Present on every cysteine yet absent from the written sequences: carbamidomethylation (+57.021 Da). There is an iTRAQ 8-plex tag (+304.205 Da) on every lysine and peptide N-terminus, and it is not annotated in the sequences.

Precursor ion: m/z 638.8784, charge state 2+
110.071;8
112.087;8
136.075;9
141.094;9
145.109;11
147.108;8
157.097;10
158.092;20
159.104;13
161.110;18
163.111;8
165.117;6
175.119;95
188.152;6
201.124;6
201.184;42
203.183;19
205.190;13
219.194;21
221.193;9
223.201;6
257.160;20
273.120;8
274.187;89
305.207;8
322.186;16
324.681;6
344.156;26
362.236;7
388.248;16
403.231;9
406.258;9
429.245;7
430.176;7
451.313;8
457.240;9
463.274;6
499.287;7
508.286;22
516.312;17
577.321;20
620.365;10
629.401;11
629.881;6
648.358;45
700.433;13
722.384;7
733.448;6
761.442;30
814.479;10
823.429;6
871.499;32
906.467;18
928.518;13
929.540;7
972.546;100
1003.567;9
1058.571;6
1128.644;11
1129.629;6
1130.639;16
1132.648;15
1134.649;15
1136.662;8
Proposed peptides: {"TGNAIIEVR": "very high, 99%"}
Theoretical neutral mass: 1275.7454 Da | Error: -2.4 ppm | Matched intensity: 44% | Backbone bonds with an ion: 8 of 8 | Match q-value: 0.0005 | Measured neutral mass: 1275.742 Da
Assigned peaks: 175.119 y(1)+ | 274.187 y(2)+ | 403.231 y(3)+ | 516.312 y(4)+ | 629.401 y(5)+ | 700.433 y(6)+ | 814.479 y(7)+ | 871.499 y(8)+ | 406.258 b(1)+ | 463.274 b(2)+ | 577.321 b(3)+ | 648.358 b(4)+ | 761.442 b(5)+ | 1003.567 b(7)+ | 158.092 y(1)-NH3+ | 257.160 y(2)-NH3+ | 499.287 y(4)-NH3+ | 620.365 a(4)+ | 733.448 a(5)+ | 629.881 p-H2O++ | 112.087 imm(R-NH3)

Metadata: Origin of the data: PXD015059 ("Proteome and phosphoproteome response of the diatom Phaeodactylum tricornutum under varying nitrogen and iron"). Source organism: Phaeodactylum tricornutum. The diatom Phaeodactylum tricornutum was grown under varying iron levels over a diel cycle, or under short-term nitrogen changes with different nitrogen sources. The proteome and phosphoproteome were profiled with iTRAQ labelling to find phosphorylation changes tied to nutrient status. Sample conditions: material: cells. Proteolysis was carried out with trypsin. Instrument of acquisition: LTQ Orbitrap Velos.